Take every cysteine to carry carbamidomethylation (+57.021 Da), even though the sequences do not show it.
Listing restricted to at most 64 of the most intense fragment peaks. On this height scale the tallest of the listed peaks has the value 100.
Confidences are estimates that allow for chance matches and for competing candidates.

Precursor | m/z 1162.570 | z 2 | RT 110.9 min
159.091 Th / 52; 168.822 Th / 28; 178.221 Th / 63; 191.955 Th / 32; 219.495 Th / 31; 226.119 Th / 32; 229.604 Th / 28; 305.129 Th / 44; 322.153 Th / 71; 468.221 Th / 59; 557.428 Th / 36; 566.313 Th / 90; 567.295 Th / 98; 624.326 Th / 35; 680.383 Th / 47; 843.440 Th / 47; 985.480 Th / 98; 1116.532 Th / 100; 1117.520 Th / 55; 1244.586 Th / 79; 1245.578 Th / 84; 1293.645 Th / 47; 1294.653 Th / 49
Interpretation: GSSVHVLYSTPACYLWELNK (confidence 0.90)
PTMs: only the fixed ones; Molecular formula: C106H158N26O31S; Calculated mass: 2323.1307 Da; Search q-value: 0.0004; Protein: Lysosomal alpha-mannosidase (MAN2B1, O00754); Order not fixed by the main ion series: G1-H5, S9-T10, P11-K20
Fragment ions: 1293.645 is y10; 468.221 is b5; 567.295 is b6; 680.383 is b7; 843.440 is b8; 159.091 is immonium W; 1294.653 is y10 isotope

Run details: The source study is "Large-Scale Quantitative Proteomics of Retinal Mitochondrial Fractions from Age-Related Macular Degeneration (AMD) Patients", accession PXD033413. The biological source of the sample is Homo sapiens. Recorded for this sample: material: retinal pigment epithelium, organelle-enriched fraction; clinical group: early AMD (Minnesota Grading System stage 2). Peptides were produced with trypsin as the protease. The instrument used was Orbitrap Fusion Lumos.